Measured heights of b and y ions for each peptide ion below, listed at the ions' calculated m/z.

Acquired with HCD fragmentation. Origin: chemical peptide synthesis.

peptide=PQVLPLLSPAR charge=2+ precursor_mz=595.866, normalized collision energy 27
mz:753.462 RelativeIntensity:100 id:y(7)
mz:325.187 RelativeIntensity:78 id:b(3)
mz:226.119 RelativeIntensity:67 id:b(2)
mz:438.271 RelativeIntensity:47 id:b(4)
mz:965.614 RelativeIntensity:29 id:y(9)
mz:866.546 RelativeIntensity:25 id:y(8)
mz:430.241 RelativeIntensity:8 id:y(4)
mz:175.119 RelativeIntensity:8 id:y(1)
mz:343.209 RelativeIntensity:5 id:y(3)
mz:543.325 RelativeIntensity:5 id:y(5)
mz:377.235 RelativeIntensity:4 id:y(7)++
mz:535.324 RelativeIntensity:3 id:b(5)
mz:547.340 RelativeIntensity:2 id:y(10)++
mz:1093.673 RelativeIntensity:2 id:y(10)
mz:246.156 RelativeIntensity:2 id:y(2)
mz:648.408 RelativeIntensity:2 id:b(6)
mz:433.777 RelativeIntensity:1 id:y(8)++

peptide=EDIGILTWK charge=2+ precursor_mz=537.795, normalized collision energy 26
mz:717.429 RelativeIntensity:100 id:y(6)
mz:547.324 RelativeIntensity:86 id:y(4)
mz:245.077 RelativeIntensity:29 id:b(2)
mz:434.240 RelativeIntensity:26 id:y(3)
mz:830.513 RelativeIntensity:25 id:y(7)
mz:660.408 RelativeIntensity:17 id:y(5)
mz:333.192 RelativeIntensity:16 id:y(2)
mz:415.760 RelativeIntensity:10 id:y(7)++
mz:147.113 RelativeIntensity:6 id:y(1)
mz:945.540 RelativeIntensity:5 id:y(8)
mz:415.182 RelativeIntensity:4 id:b(4)
mz:358.161 RelativeIntensity:3 id:b(3)
mz:528.266 RelativeIntensity:3 id:b(5)
mz:641.350 RelativeIntensity:1 id:b(6)
mz:330.708 RelativeIntensity:1 id:y(5)++
mz:742.398 RelativeIntensity:1 id:b(7)

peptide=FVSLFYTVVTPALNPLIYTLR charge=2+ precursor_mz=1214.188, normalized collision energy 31
mz:1270.752 RelativeIntensity:100 id:y(11)
mz:1371.799 RelativeIntensity:59 id:y(12)
mz:1470.868 RelativeIntensity:59 id:y(13)
mz:1670.984 RelativeIntensity:21 id:y(15)
mz:1569.936 RelativeIntensity:17 id:y(14)
mz:175.119 RelativeIntensity:11 id:y(1)
mz:875.535 RelativeIntensity:10 id:y(7)
mz:552.314 RelativeIntensity:10 id:y(4)
mz:1834.047 RelativeIntensity:9 id:y(16)
mz:334.176 RelativeIntensity:7 id:b(3)
mz:989.578 RelativeIntensity:7 id:y(8)
mz:247.144 RelativeIntensity:4 id:b(2)
mz:447.260 RelativeIntensity:4 id:b(4)
mz:1102.662 RelativeIntensity:3 id:y(9)
mz:1173.699 RelativeIntensity:2 id:y(10)
mz:288.203 RelativeIntensity:2 id:y(2)

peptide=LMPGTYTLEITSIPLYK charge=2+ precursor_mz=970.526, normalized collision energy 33
mz:520.313 RelativeIntensity:100 id:y(4)
mz:310.176 RelativeIntensity:25 id:y(2)
mz:848.464 RelativeIntensity:23 id:y(15)++
mz:1063.603 RelativeIntensity:21 id:y(9)
mz:821.477 RelativeIntensity:20 id:y(7)
mz:934.561 RelativeIntensity:16 id:y(8)
mz:1176.688 RelativeIntensity:13 id:y(10)
mz:1277.735 RelativeIntensity:12 id:y(11)
mz:147.113 RelativeIntensity:9 id:y(1)
mz:720.429 RelativeIntensity:9 id:y(6)
mz:245.132 RelativeIntensity:5 id:b(2)
mz:633.397 RelativeIntensity:4 id:y(5)
mz:423.260 RelativeIntensity:4 id:y(3)
mz:1440.798 RelativeIntensity:4 id:y(12)
mz:1598.868 RelativeIntensity:1 id:y(14)
mz:1695.920 RelativeIntensity:1 id:y(15)
mz:1541.846 RelativeIntensity:1 id:y(13)
mz:639.371 RelativeIntensity:1 id:y(11)++

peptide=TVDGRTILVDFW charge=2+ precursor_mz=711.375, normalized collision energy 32
mz:1070.584 RelativeIntensity:100 id:b(10)
mz:205.097 RelativeIntensity:48 id:y(1)
mz:1221.626 RelativeIntensity:31 id:y(10)
mz:955.557 RelativeIntensity:31 id:b(9)
mz:1217.652 RelativeIntensity:30 id:b(11)
mz:352.166 RelativeIntensity:26 id:y(2)
mz:856.489 RelativeIntensity:26 id:b(8)
mz:201.123 RelativeIntensity:14 id:b(2)
mz:743.405 RelativeIntensity:10 id:b(7)
mz:1106.599 RelativeIntensity:2 id:y(9)
mz:535.796 RelativeIntensity:2 id:b(10)++
mz:609.330 RelativeIntensity:2 id:b(11)++
mz:529.273 RelativeIntensity:1 id:b(5)
mz:467.193 RelativeIntensity:1 id:y(3)
mz:428.748 RelativeIntensity:1 id:b(8)++

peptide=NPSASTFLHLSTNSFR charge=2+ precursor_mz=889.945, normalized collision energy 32
mz:961.485 RelativeIntensity:100 id:y(8)
mz:824.426 RelativeIntensity:66 id:y(7)
mz:711.342 RelativeIntensity:61 id:y(6)
mz:1074.569 RelativeIntensity:49 id:y(9)
mz:1409.717 RelativeIntensity:47 id:y(12)
mz:832.923 RelativeIntensity:44 id:y(15)++
mz:1221.637 RelativeIntensity:36 id:y(10)
mz:212.103 RelativeIntensity:33 id:b(2)
mz:1322.685 RelativeIntensity:27 id:y(11)
mz:1480.754 RelativeIntensity:24 id:y(13)
mz:784.397 RelativeIntensity:20 id:y(14)++
mz:1567.786 RelativeIntensity:16 id:y(14)
mz:705.362 RelativeIntensity:14 id:y(12)++
mz:955.463 RelativeIntensity:12 id:b(9)
mz:740.881 RelativeIntensity:12 id:y(13)++
mz:175.119 RelativeIntensity:12 id:y(1)
mz:481.246 RelativeIntensity:12 id:y(8)++
mz:624.310 RelativeIntensity:11 id:y(5)
mz:299.135 RelativeIntensity:10 id:b(3)
mz:370.172 RelativeIntensity:10 id:b(4)
mz:457.204 RelativeIntensity:8 id:b(5)
mz:661.846 RelativeIntensity:8 id:y(11)++
mz:818.404 RelativeIntensity:8 id:b(8)
mz:1068.547 RelativeIntensity:7 id:b(10)
mz:558.252 RelativeIntensity:5 id:b(6)
mz:409.219 RelativeIntensity:5 id:y(3)
mz:322.187 RelativeIntensity:4 id:y(2)
mz:523.262 RelativeIntensity:3 id:y(4)
mz:537.788 RelativeIntensity:3 id:y(9)++
mz:611.322 RelativeIntensity:3 id:y(10)++
mz:1155.579 RelativeIntensity:2 id:b(11)

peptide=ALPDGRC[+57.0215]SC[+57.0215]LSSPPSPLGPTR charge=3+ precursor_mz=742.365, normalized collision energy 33
mz:461.261 RelativeIntensity:100 id:y(9)++
mz:824.462 RelativeIntensity:73 id:y(8)
mz:921.515 RelativeIntensity:56 id:y(9)
mz:640.378 RelativeIntensity:28 id:y(6)
mz:1020.983 RelativeIntensity:19 id:y(19)++
mz:727.410 RelativeIntensity:15 id:y(7)
mz:185.128 RelativeIntensity:14 id:b(2)
mz:1008.547 RelativeIntensity:13 id:y(10)
mz:412.735 RelativeIntensity:13 id:y(8)++
mz:320.692 RelativeIntensity:12 id:y(6)++
mz:430.241 RelativeIntensity:12 id:y(4)
mz:1095.579 RelativeIntensity:10 id:y(11)
mz:914.943 RelativeIntensity:10 id:y(17)++
mz:1304.572 RelativeIntensity:8 id:b(12)
mz:175.119 RelativeIntensity:7 id:y(1)
mz:543.325 RelativeIntensity:5 id:y(5)
mz:1017.424 RelativeIntensity:4 id:b(9)
mz:373.219 RelativeIntensity:4 id:y(3)
mz:1217.540 RelativeIntensity:3 id:b(11)
mz:609.274 RelativeIntensity:2 id:b(11)++
mz:504.777 RelativeIntensity:2 id:y(10)++
mz:565.758 RelativeIntensity:2 id:b(10)++
mz:1130.508 RelativeIntensity:2 id:b(10)
mz:364.208 RelativeIntensity:2 id:y(7)++
mz:1208.663 RelativeIntensity:1 id:y(12)
mz:972.457 RelativeIntensity:1 id:y(18)++

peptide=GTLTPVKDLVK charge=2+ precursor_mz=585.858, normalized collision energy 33
mz:798.508 RelativeIntensity:100 id:y(7)
mz:399.758 RelativeIntensity:26 id:y(7)++
mz:899.556 RelativeIntensity:24 id:y(8)
mz:147.113 RelativeIntensity:20 id:y(1)
mz:373.208 RelativeIntensity:17 id:b(4)
mz:450.282 RelativeIntensity:17 id:y(8)++
mz:602.387 RelativeIntensity:14 id:y(5)
mz:474.292 RelativeIntensity:10 id:y(4)
mz:925.535 RelativeIntensity:9 id:b(9)
mz:159.076 RelativeIntensity:9 id:b(2)
mz:812.451 RelativeIntensity:9 id:b(8)
mz:701.456 RelativeIntensity:7 id:y(6)
mz:359.265 RelativeIntensity:7 id:y(3)
mz:1012.640 RelativeIntensity:7 id:y(9)
mz:272.160 RelativeIntensity:7 id:b(3)
mz:246.181 RelativeIntensity:6 id:y(2)
mz:1024.604 RelativeIntensity:4 id:b(10)
mz:557.348 RelativeIntensity:2 id:y(10)++
mz:506.824 RelativeIntensity:2 id:y(9)++
mz:569.329 RelativeIntensity:1 id:b(6)
mz:697.424 RelativeIntensity:1 id:b(7)
mz:406.729 RelativeIntensity:1 id:b(8)++
mz:470.261 RelativeIntensity:1 id:b(5)
mz:351.231 RelativeIntensity:1 id:y(6)++

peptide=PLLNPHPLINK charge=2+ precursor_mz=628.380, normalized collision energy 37
mz:211.144 RelativeIntensity:100 id:b(2)
mz:584.377 RelativeIntensity:82 id:y(5)
mz:261.156 RelativeIntensity:37 id:y(2)
mz:818.488 RelativeIntensity:28 id:y(7)
mz:147.113 RelativeIntensity:25 id:y(1)
mz:438.271 RelativeIntensity:24 id:b(4)
mz:672.383 RelativeIntensity:23 id:b(6)
mz:324.228 RelativeIntensity:23 id:b(3)
mz:374.240 RelativeIntensity:14 id:y(3)
mz:1045.615 RelativeIntensity:13 id:y(9)
mz:721.436 RelativeIntensity:12 id:y(6)
mz:336.695 RelativeIntensity:7 id:b(6)++
mz:441.763 RelativeIntensity:4 id:b(8)++
mz:932.531 RelativeIntensity:4 id:y(8)
mz:882.520 RelativeIntensity:4 id:b(8)
mz:487.324 RelativeIntensity:4 id:y(4)
mz:535.324 RelativeIntensity:3 id:b(5)
mz:361.221 RelativeIntensity:3 id:y(6)++
mz:385.221 RelativeIntensity:3 id:b(7)++

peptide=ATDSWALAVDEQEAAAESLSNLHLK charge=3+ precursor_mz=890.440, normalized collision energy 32
mz:1111.611 RelativeIntensity:100 id:y(10)
mz:1182.648 RelativeIntensity:81 id:y(11)
mz:911.531 RelativeIntensity:78 id:y(8)
mz:1253.685 RelativeIntensity:70 id:y(12)
mz:1040.573 RelativeIntensity:63 id:y(9)
mz:711.415 RelativeIntensity:49 id:y(6)
mz:397.256 RelativeIntensity:45 id:y(3)
mz:1382.727 RelativeIntensity:40 id:y(13)
mz:173.092 RelativeIntensity:34 id:b(2)
mz:375.151 RelativeIntensity:27 id:b(4)
mz:824.499 RelativeIntensity:23 id:y(7)
mz:632.267 RelativeIntensity:22 id:b(6)
mz:927.466 RelativeIntensity:19 id:y(17)++
mz:962.984 RelativeIntensity:18 id:y(18)++
mz:260.197 RelativeIntensity:17 id:y(2)
mz:510.340 RelativeIntensity:17 id:y(4)
mz:624.383 RelativeIntensity:16 id:y(5)
mz:561.230 RelativeIntensity:15 id:b(5)
mz:1019.526 RelativeIntensity:15 id:y(19)++
mz:288.119 RelativeIntensity:15 id:b(3)
mz:745.352 RelativeIntensity:14 id:b(7)
mz:1754.856 RelativeIntensity:14 id:y(16)
mz:1055.045 RelativeIntensity:13 id:y(20)++
mz:877.931 RelativeIntensity:12 id:y(16)++
mz:1510.786 RelativeIntensity:11 id:y(14)
mz:816.389 RelativeIntensity:11 id:b(8)
mz:1639.829 RelativeIntensity:10 id:y(15)
mz:147.113 RelativeIntensity:9 id:y(1)
mz:915.457 RelativeIntensity:6 id:b(9)
mz:1853.924 RelativeIntensity:6 id:y(17)
mz:1030.484 RelativeIntensity:5 id:b(10)
mz:691.867 RelativeIntensity:5 id:y(13)++
mz:755.897 RelativeIntensity:5 id:y(14)++
mz:627.346 RelativeIntensity:4 id:y(12)++

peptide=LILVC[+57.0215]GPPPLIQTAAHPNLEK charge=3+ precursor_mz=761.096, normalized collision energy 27
mz:813.454 RelativeIntensity:100 id:y(15)++
mz:841.965 RelativeIntensity:98 id:y(16)++
mz:921.980 RelativeIntensity:95 id:y(17)++
mz:227.175 RelativeIntensity:67 id:b(2)
mz:340.259 RelativeIntensity:61 id:b(3)
mz:971.514 RelativeIntensity:36 id:y(18)++
mz:764.928 RelativeIntensity:23 id:y(14)++
mz:1028.056 RelativeIntensity:22 id:y(19)++
mz:600.335 RelativeIntensity:20 id:y(5)
mz:439.328 RelativeIntensity:14 id:b(4)
mz:716.401 RelativeIntensity:10 id:y(13)++
mz:980.516 RelativeIntensity:10 id:y(9)
mz:1108.575 RelativeIntensity:8 id:y(10)
mz:1528.848 RelativeIntensity:8 id:y(14)
mz:808.431 RelativeIntensity:7 id:y(7)
mz:599.359 RelativeIntensity:7 id:b(5)
mz:879.468 RelativeIntensity:6 id:y(8)
mz:656.380 RelativeIntensity:6 id:b(6)
mz:1431.795 RelativeIntensity:6 id:y(13)
mz:147.113 RelativeIntensity:5 id:y(1)
mz:737.394 RelativeIntensity:4 id:y(6)

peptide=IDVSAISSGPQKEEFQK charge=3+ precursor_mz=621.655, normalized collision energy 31
mz:768.389 RelativeIntensity:100 id:y(14)++
mz:817.923 RelativeIntensity:63 id:y(15)++
mz:229.118 RelativeIntensity:60 id:b(2)
mz:875.436 RelativeIntensity:52 id:y(16)++
mz:632.812 RelativeIntensity:38 id:y(11)++
mz:724.873 RelativeIntensity:38 id:y(13)++
mz:689.354 RelativeIntensity:37 id:y(12)++
mz:1264.617 RelativeIntensity:16 id:y(11)
mz:147.113 RelativeIntensity:15 id:y(1)
mz:589.296 RelativeIntensity:12 id:y(10)++
mz:422.240 RelativeIntensity:9 id:y(3)
mz:808.420 RelativeIntensity:9 id:y(6)
mz:1177.585 RelativeIntensity:9 id:y(10)
mz:1090.553 RelativeIntensity:9 id:y(9)
mz:328.187 RelativeIntensity:8 id:b(3)
mz:1033.531 RelativeIntensity:8 id:y(8)
mz:680.325 RelativeIntensity:7 id:y(5)
mz:545.780 RelativeIntensity:7 id:y(9)++
mz:486.256 RelativeIntensity:7 id:b(5)
mz:275.171 RelativeIntensity:7 id:y(2)
mz:551.282 RelativeIntensity:6 id:y(4)
mz:517.269 RelativeIntensity:5 id:y(8)++
mz:721.362 RelativeIntensity:4 id:b(14)++
mz:415.219 RelativeIntensity:3 id:b(4)
mz:1377.701 RelativeIntensity:3 id:y(12)

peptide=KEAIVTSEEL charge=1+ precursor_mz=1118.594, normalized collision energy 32
mz:541.334 RelativeIntensity:100 id:b(5)
mz:442.266 RelativeIntensity:54 id:b(4)
mz:987.499 RelativeIntensity:50 id:b(9)
mz:642.382 RelativeIntensity:43 id:b(6)
mz:858.457 RelativeIntensity:42 id:b(8)
mz:258.145 RelativeIntensity:32 id:b(2)
mz:329.182 RelativeIntensity:29 id:b(3)
mz:729.414 RelativeIntensity:25 id:b(7)
mz:677.335 RelativeIntensity:7 id:y(6)
mz:578.267 RelativeIntensity:7 id:y(5)
mz:261.145 RelativeIntensity:5 id:y(2)